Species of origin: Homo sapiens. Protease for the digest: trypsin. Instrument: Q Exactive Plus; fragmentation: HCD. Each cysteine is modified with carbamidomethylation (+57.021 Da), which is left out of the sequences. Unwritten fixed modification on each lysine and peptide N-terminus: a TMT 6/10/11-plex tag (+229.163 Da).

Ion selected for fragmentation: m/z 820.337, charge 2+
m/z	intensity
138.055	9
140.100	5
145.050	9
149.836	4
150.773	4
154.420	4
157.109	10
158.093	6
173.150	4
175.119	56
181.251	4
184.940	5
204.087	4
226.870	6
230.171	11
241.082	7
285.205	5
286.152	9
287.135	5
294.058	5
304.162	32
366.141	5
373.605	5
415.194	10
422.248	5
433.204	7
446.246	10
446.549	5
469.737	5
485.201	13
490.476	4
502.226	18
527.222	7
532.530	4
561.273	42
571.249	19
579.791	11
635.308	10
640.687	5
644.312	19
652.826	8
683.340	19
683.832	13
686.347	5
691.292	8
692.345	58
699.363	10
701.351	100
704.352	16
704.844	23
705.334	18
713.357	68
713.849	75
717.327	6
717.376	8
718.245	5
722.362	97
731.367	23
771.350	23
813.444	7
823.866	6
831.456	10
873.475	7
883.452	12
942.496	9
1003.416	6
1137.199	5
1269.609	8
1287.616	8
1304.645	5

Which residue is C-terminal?
R, arginine.

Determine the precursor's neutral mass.
With 1.00728 as the proton mass, (m/z − 1.00728) × 2 = 1638.659 Da.

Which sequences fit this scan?
SEDRRS[+79.9663]S[+79.9663]EER
Posterior probability: 99%
Close rivals: none in contention

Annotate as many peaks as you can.
157.109 (y1-H2O), 158.093 (y1-NH3), 175.119 (y1), 230.171 (intact tag), 286.152 (y2-H2O), 287.135 (y2-NH3), 304.162 (y2), 415.194 (y3-H2O), 433.204 (y3), 446.246 (b2), 502.226 (y4-H3PO4), 561.273 (b3), 699.363 (b4-H2O), 717.376 (b4), 771.350 (precursor-H3PO4++), 873.475 (b5), 942.496 (b6-H3PO4)

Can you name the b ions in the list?
b2, b3, b4 and b5.

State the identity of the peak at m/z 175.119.
You are looking at y1 at m/z 175.119, which corresponds to the last residue (R), charge 1+.